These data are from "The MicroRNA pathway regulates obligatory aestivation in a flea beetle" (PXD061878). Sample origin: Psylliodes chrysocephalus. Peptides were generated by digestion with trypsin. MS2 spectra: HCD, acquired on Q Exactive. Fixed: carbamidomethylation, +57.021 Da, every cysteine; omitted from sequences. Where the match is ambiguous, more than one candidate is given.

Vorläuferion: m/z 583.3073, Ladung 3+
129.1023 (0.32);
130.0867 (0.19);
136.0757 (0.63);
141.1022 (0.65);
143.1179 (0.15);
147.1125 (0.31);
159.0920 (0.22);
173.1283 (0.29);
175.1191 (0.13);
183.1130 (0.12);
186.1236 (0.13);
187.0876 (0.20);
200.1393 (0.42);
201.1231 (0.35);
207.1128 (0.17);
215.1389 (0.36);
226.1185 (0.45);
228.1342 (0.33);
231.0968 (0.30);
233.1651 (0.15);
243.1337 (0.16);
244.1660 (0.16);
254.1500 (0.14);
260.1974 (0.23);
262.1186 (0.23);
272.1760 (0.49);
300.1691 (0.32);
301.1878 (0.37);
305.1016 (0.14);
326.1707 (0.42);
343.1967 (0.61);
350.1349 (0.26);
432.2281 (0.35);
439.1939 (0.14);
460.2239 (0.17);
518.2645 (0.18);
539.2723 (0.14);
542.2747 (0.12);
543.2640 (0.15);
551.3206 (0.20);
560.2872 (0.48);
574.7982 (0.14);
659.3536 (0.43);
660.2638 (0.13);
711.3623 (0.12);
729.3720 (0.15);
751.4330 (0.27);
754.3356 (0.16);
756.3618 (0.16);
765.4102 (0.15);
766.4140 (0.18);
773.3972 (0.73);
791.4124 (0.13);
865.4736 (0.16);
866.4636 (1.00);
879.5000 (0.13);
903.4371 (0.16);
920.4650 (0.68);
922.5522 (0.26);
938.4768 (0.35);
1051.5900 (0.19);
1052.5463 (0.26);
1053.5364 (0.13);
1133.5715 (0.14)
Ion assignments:
147.1125: y(1) +K
244.1660: y(2) +P
301.1878: y(3) +G
432.2281: y(4) +M
560.2872: y(5) +Q
659.3536: y(6) +V
773.3972: y(7) +N
920.4650: y(8) +F
1133.5715: y(11) +GGV
729.3720: b(8)
129.1023: y(1)-H2O
130.0867: y(1)-NH3
543.2640: y(5)-NH3
756.3618: y(7)-NH3
903.4371: y(8)-NH3
254.1500: b(3)-H2O
711.3623: b(8)-H2O
228.1342: LGG internal
Rank 1: ASITELGGVFNVQMGPK - high
Modified residues: none | Molecular formula: C77H126N20O24S | Calculated mass: 1746.8975 Da | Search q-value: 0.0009 | Taxon: Psylliodes chrysocephalus | Residues the ladder does not order: A1-L6
Likely co-fragmented peptide: LWDSLGSFIK/2 at m/z 583.31, with y(2) 260.1974, b(2) 300.1691, y(5) 551.3206, y(7) 751.4330, y(8) 866.4636, y(9) 1052.5463